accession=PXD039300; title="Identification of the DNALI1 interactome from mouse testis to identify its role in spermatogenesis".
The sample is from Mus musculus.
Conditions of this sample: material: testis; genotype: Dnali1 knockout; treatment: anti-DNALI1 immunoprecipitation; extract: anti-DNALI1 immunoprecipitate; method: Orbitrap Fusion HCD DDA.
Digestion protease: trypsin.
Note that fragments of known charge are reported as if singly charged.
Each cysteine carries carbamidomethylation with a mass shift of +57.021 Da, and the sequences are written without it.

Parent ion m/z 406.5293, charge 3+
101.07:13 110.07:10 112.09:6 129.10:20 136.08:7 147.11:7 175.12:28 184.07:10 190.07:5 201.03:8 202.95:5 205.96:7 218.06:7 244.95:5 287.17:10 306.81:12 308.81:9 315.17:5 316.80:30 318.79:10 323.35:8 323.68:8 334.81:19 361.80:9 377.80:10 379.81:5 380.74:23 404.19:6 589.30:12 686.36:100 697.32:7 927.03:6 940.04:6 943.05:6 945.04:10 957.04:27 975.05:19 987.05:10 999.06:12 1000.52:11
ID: GCGSGIPGKNDR, high, 90%
PTMs: only the fixed ones
Formula: C47H80N18O18S
Theoretical neutral mass: 1216.5619 Da
Precursor error: +3.4 ppm
Intensity explained: 34%
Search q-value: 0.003
Source protein: Ly6/PLAUR domain-containing protein 3 (Lypd3, Q91YK8)
Location: 83-94
Taxon: Mus musculus
Stretches of unproven order: G1-C2, S4-I6, G8-K9, N10-D11
Peak assignments:
112.09	imm. R-17
175.12	y1
190.07	a2
218.06	b2
315.17	y9(3+)
404.19	y3
589.30	y5
686.36	y6
1000.52	y10